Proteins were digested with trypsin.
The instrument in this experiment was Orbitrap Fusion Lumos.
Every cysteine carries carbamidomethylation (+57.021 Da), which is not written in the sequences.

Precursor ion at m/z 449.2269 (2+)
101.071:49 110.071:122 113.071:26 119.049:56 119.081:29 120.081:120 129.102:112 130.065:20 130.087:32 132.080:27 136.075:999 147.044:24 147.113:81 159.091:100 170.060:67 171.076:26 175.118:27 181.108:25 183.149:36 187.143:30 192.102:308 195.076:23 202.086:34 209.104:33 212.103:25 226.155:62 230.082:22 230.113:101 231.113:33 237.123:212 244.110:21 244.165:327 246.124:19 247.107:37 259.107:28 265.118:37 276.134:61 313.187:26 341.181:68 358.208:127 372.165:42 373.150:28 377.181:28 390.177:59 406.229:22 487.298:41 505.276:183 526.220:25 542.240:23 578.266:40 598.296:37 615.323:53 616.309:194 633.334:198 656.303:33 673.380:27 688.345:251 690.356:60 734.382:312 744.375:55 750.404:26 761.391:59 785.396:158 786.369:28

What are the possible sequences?
YTQFNPK
Confidence: 99%
Runners-up: nothing close

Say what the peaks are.
136.075  immonium Y
244.165  y2
734.382  y6
237.123  a2
633.334  y5
616.309  y5-NH3
505.276  y4
358.208  y3
120.081  immonium F
129.102  y1-H2O
230.113  int(TQ)
147.113  y1
341.181  y3-NH3
226.155  y2-H2O
276.134  int(QF)
390.177  int(QFN)
101.071  immonium Q
247.107  b2-H2O
265.118  b2
130.087  y1-NH3
377.181  int(TQF)
212.103  int(NP)

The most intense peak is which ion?
Peak m/z 136.075 -> immonium Y: the immonium ion of tyrosine.

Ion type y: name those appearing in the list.
y1, y2, y3, y4, y5 and y6.